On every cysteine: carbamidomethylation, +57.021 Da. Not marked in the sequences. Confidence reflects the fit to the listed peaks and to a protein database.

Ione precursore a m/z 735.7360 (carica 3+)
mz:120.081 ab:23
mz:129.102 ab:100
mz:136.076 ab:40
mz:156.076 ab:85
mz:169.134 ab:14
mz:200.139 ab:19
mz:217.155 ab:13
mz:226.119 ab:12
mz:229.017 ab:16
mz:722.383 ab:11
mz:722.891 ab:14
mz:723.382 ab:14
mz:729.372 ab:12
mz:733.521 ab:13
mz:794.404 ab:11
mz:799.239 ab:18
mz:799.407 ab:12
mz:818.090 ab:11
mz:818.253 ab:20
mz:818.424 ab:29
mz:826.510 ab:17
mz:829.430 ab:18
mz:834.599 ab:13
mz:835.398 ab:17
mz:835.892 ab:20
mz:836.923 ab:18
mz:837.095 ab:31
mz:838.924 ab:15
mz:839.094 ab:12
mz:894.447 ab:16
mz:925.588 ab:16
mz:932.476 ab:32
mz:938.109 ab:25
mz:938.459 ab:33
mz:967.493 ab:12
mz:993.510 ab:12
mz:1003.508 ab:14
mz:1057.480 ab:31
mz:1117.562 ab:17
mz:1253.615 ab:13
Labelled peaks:
- 136.076: Imm-Y
- 826.510: b7
- 925.588: b8
- 932.476: y8
- 1003.508: y9
- 1117.562: y10
First choice: KTRIIDVVYNASNNELVRT
Confidence: high
Modified residues: none
Elemental formula: C95H161N29O31
Explained intensity: 16%
Bond coverage: 5 of 18
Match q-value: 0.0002
From protein: Small ribosomal subunit protein eS8 (RPS8, P62241)
Organism: Homo sapiens
Observed mass: 2204.186 Da
Order taken from the database: K1-V7, S12-T19

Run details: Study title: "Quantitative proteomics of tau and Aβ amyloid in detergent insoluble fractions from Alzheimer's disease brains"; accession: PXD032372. Derived from Homo sapiens. The sample: material: frontal cortex; clinical group: Alzheimer's disease. For digestion, Lys-N was used. Precursors were fragmented using HCD; instrument: Orbitrap Eclipse.